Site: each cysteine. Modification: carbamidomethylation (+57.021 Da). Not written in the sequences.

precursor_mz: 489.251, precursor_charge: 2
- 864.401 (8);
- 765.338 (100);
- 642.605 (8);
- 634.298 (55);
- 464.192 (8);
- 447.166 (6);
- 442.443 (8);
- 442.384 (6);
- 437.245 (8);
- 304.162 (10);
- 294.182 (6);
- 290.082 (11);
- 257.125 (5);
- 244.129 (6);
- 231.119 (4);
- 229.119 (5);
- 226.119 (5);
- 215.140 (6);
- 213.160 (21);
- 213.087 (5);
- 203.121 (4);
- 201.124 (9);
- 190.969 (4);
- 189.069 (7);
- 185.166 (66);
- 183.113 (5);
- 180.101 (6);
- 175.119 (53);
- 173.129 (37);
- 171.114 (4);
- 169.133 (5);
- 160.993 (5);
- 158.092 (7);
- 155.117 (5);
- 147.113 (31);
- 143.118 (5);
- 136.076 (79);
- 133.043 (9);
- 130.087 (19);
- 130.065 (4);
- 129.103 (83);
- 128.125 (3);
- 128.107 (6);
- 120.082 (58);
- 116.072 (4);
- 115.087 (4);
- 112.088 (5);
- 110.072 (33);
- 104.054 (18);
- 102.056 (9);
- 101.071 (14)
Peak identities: 175.12 y1; 304.16 y2; 464.19 y3; 634.30 y5; 765.34 y6; 864.40 y7; 213.16 b2; 158.09 y1-NH3; 447.17 y3-NH3; 185.17 a2; 102.06 Imm-E; 104.05 Imm-M; 112.09 Imm-R-NH3; 133.04 Imm-C(cam)
Possible peptides:
1. LVMGICER [99%]
Chemical formula: C40H72N12O12S2
Theoretical neutral mass: 976.4834 Da
Matched intensity: 42%
Cleavages seen: 6 of 7
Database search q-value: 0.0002

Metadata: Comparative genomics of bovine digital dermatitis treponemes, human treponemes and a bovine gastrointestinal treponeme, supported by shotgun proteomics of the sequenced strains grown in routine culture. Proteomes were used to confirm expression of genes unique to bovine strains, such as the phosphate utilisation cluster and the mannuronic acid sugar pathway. Conditions of this sample: material: cell pellet. Protease for the digest: trypsin. These spectra were measured on Q Exactive.